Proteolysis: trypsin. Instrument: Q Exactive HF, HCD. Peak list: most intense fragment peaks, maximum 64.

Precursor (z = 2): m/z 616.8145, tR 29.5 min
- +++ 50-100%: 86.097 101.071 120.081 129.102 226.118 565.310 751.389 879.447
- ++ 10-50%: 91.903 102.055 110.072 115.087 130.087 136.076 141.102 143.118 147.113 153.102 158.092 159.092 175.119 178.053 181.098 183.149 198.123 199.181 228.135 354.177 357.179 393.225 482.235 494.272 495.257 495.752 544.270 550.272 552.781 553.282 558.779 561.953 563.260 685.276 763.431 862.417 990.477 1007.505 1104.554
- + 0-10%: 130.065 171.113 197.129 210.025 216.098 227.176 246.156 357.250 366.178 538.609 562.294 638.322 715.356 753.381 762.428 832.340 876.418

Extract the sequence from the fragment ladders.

For the precursor at m/z 616.8145 in charge state 2+, the neutral mass is 1231.614 Da.

Reading from the C-terminal end, the y series starts at water plus a proton (19.018):
y1 175.119: +156.101 = R
y2 246.156: +71.037 = A
y3 393.225: +147.069 = F
y4 494.272: +101.047 = T
y5 565.310: +71.038 = A
y6 751.389: +186.079 = W
y7 879.447: +128.058 = Q
y8 1007.505: +128.058 = Q
y9 1104.554: +97.049 = P
The whole peptide (MH+) lies 128.07 above the last y ion, matching A with the terminal +57.02

The b ladder begins at 1.007 (a proton) and is read from the N-terminus:
b2 226.118: +225.111 = a gap, perhaps P + Q
b3 354.177: +128.059 = Q
b4 482.235: +128.058 = Q

With a calculated mass of 1231.610 Da, [Carbamidomethyl]-APQQWATFAR is the matched peptide.

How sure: 0.85
Labelled peaks:
175.119	y1
246.156	y2
393.225	y3
494.272	y4
565.310	y5
751.389	y6
879.447	y7
1007.505	y8
1104.554	y9
552.781	y9++
226.118	b2
354.177	b3
482.235	b4
158.092	y1-NH3
862.417	y7-NH3
990.477	y8-NH3
544.270	y9-NH3++
101.071	a1
198.123	a2
120.081	imm F
159.092	imm W
553.282	y9++ iso1